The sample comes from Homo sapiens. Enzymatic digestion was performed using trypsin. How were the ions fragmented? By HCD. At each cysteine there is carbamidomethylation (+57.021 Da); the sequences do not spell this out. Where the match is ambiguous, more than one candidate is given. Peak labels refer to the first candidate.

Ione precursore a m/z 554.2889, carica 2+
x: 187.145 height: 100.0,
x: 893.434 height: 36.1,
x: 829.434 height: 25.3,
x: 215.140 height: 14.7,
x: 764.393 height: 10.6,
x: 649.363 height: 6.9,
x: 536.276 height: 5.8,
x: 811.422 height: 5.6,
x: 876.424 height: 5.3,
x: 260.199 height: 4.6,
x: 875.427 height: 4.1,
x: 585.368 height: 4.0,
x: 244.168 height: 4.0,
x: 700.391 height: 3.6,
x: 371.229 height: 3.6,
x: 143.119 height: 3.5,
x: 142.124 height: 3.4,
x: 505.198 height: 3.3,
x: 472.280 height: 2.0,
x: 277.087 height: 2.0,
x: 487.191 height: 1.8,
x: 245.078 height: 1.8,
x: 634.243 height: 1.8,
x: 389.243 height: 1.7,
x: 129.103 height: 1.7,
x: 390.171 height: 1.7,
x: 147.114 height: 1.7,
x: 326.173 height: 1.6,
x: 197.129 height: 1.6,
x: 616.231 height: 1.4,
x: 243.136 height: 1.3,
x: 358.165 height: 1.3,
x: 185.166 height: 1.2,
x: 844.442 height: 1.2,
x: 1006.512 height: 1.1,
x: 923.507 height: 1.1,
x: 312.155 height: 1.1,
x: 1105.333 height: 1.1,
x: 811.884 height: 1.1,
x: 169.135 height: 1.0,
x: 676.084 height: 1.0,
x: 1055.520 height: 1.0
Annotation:
y1+ +K	147.11
y2+ +L	260.20
y3+ +E	389.24
y4+ +M[Oxidation]	536.28
y5+ +I	649.36
y6+ +D	764.39
y7+ +E	893.43
y8+ +I	1006.51
b2+ +TI	215.14
y1-H2O+	129.10
y3-H2O+	371.23
y4-CH4SO+	472.28
y5-CH4SO+	585.37
y6-CH4SO+	700.39
y7-CH4SO+	829.43
y7-H2O+	875.43
b2-H2O+	197.13
b3-H2O+	326.17
a2+	187.15
int IE	243.14
int ED	245.08
int M[Oxidation]E	277.09
int IED	358.17
int IM[Oxidation]E	390.17
int EDIM[Oxidation]	505.20
Matches:
- TIEDIM[Oxidation]ELK [99%]
Modifications: oxidation on M6; Mass error: +9.3 ppm; Matched intensity: 87%; Protein: ELMO domain-containing protein 1 (ELMOD1, Q8N336); Location: 80-88; Species: Homo sapiens